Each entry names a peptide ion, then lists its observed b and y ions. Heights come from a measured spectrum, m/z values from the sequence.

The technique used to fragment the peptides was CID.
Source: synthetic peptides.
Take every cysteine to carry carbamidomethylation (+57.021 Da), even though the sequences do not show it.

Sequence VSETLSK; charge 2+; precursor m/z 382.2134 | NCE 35
    147.113 : 378 y1
    187.108 : 3208 b2
    234.145 : 724 y2
    289.163 : 38 y5(2+)
    316.150 : 152 b3
    332.679 : 225 y6(2+)
    347.229 : 440 y3
    417.198 : 183 b4
    448.277 : 1438 y4
    530.282 : 309 b5
    577.319 : 10000 y5
    617.314 : 710 b6
    664.351 : 8682 y6

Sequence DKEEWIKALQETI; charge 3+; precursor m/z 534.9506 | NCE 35
    187.090 : 102 b3(2+)
    233.150 : 685 y2
    244.129 : 73 b2
    362.192 : 338 y3
    373.172 : 86 b3
    401.193 : 203 b6(2+)
    401.737 : 203 y7(2+)
    458.279 : 88 y8(2+)
    490.251 : 1464 y4
    500.759 : 214 b8(2+)
    502.214 : 318 b4
    557.301 : 1152 b9(2+)
    603.335 : 60 y5
    615.840 : 78 y10(2+)
    621.330 : 2301 b10(2+)
    674.372 : 225 y6
    680.361 : 92 y11(2+)
    685.851 : 3474 b11(2+)
    688.294 : 365 b5
    736.375 : 10000 b12(2+)
    744.409 : 56 y12(2+)
    801.378 : 1389 b6
    802.467 : 686 y7
    915.551 : 11 y8
    929.473 : 47 b7
    1000.510 : 25 b8
    1101.630 : 4 y9
    1113.594 : 39 b9
    1230.673 : 4 y10
    1241.652 : 1 b10

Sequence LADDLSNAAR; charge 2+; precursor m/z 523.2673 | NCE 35
    175.119 : 605 y1
    185.128 : 1842 b2
    246.156 : 1060 y2
    300.155 : 1320 b3
    316.180 : 139 y6(2+)
    317.193 : 1031 y3
    373.693 : 21 y7(2+)
    415.182 : 2485 b4
    431.207 : 3083 y8(2+)
    431.236 : 3083 y4
    466.725 : 531 y9(2+)
    518.268 : 6909 y5
    528.266 : 606 b5
    615.298 : 826 b6
    631.352 : 2971 y6
    729.341 : 351 b7
    746.379 : 2307 y7
    800.378 : 594 b8
    861.406 : 10000 y8
    871.416 : 596 b9
    932.443 : 1295 y9

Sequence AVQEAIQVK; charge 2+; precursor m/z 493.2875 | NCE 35
    147.113 : 232 y1
    171.113 : 719 b2
    244.166 : 259 y4(2+)
    246.181 : 632 y2
    279.684 : 7 y5(2+)
    299.171 : 1002 b3
    344.205 : 11 y6(2+)
    374.240 : 2064 y3
    408.235 : 10000 y7(2+)
    428.214 : 790 b4
    457.769 : 370 y8(2+)
    487.324 : 1815 y4
    499.251 : 314 b5
    558.361 : 1299 y5
    612.335 : 1503 b6
    687.404 : 3115 y6
    740.394 : 703 b7
    815.462 : 3235 y7
    839.462 : 1567 b8
    914.531 : 6 y8

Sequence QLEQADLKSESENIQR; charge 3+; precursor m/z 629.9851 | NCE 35
    175.119 : 6 y1
    208.634 : 20 y3(2+)
    242.150 : 343 b2
    265.656 : 117 y4(2+)
    303.178 : 680 y2
    330.177 : 39 y5(2+)
    371.193 : 351 b3
    373.693 : 333 y6(2+)
    416.262 : 543 y3
    438.215 : 88 y7(2+)
    481.731 : 426 y8(2+)
    499.251 : 385 b4
    507.267 : 440 b9(2+)
    530.305 : 1449 y4
    545.778 : 1107 y9(2+)
    570.288 : 109 b5
    571.788 : 280 b10(2+)
    602.320 : 10000 y10(2+)
    615.304 : 161 b11(2+)
    659.833 : 4050 y11(2+)
    679.825 : 72 b12(2+)
    685.315 : 515 b6
    695.352 : 4053 y12(2+)
    736.847 : 53 b13(2+)
    746.379 : 2332 y6
    759.381 : 2412 y13(2+)
    793.389 : 120 b14(2+)
    798.399 : 174 b7
    823.903 : 4539 y14(2+)
    857.418 : 228 b15(2+)
    875.422 : 370 y7
    880.445 : 244 y15(2+)
    926.494 : 70 b8
    962.454 : 1289 y8
    1013.526 : 16 b9
    1090.549 : 32 y9
    1142.569 : 12 b10
    1203.633 : 14 y10
    1358.643 : 7 b12
    1472.686 : 3 b13

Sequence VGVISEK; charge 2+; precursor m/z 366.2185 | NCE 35
    147.113 : 1289 y1
    157.097 : 3184 b2
    256.166 : 3250 b3
    276.155 : 535 y2
    288.174 : 2766 y5(2+)
    363.187 : 24 y3
    369.250 : 12 b4
    456.282 : 367 b5
    476.271 : 9468 y4
    575.340 : 8047 y5
    585.324 : 353 b6
    632.361 : 10000 y6

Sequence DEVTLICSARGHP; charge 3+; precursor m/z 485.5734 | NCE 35
    233.630 : 13 y4(2+)
    245.077 : 2300 b2
    253.130 : 26 y2
    269.148 : 37 y5(2+)
    310.151 : 21 y3
    312.664 : 109 y6(2+)
    344.145 : 875 b3
    392.680 : 648 y7(2+)
    445.193 : 380 b4
    466.252 : 214 y4
    505.764 : 1048 y9(2+)
    537.289 : 36 y5
    556.287 : 10000 y10(2+)
    558.277 : 285 b5
    573.285 : 31 b10(2+)
    605.822 : 5449 y11(2+)
    624.321 : 35 y6
    670.325 : 414 b12(2+)
    670.343 : 414 y12(2+)
    671.361 : 206 b6
    784.352 : 28 y7
    831.392 : 18 b7
    897.436 : 5 y8
    918.424 : 7 b8
    989.461 : 1 b9
    1111.568 : 1 y10
    1202.583 : 1 b11

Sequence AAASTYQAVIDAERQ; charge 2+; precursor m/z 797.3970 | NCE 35
    301.151 : 238 b4
    303.178 : 1454 y2
    402.198 : 248 b5
    432.220 : 1472 y3
    503.257 : 2546 y4
    565.262 : 881 b6
    596.801 : 61 y10(2+)
    618.284 : 8784 y5
    647.325 : 143 y11(2+)
    690.841 : 734 y12(2+)
    693.320 : 1768 b7
    724.362 : 10000 b14(2+)
    726.360 : 1355 y13(2+)
    731.368 : 7373 y6
    761.878 : 226 y14(2+)
    764.357 : 2251 b8
    830.437 : 4216 y7
    863.426 : 4048 b9
    901.474 : 4802 y8
    976.510 : 4680 b10
    1029.532 : 3530 y9
    1091.537 : 1912 b11
    1162.574 : 1276 b12
    1192.596 : 2590 y10
    1291.616 : 1511 b13
    1293.643 : 780 y11
    1380.675 : 401 y12
    1447.718 : 161 b14
    1451.713 : 67 y13

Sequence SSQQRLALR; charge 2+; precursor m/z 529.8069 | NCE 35
    175.071 : 9077 b2
    175.119 : 9077 y1
    288.203 : 3120 y2
    294.148 : 274 b5(2+)
    303.130 : 506 b3
    314.716 : 643 y5(2+)
    359.240 : 6226 y3
    378.746 : 1970 y6(2+)
    386.209 : 629 b7(2+)
    431.188 : 909 b4
    442.751 : 2167 b8(2+)
    442.775 : 2167 y7(2+)
    472.324 : 10000 y4
    486.291 : 2141 y8(2+)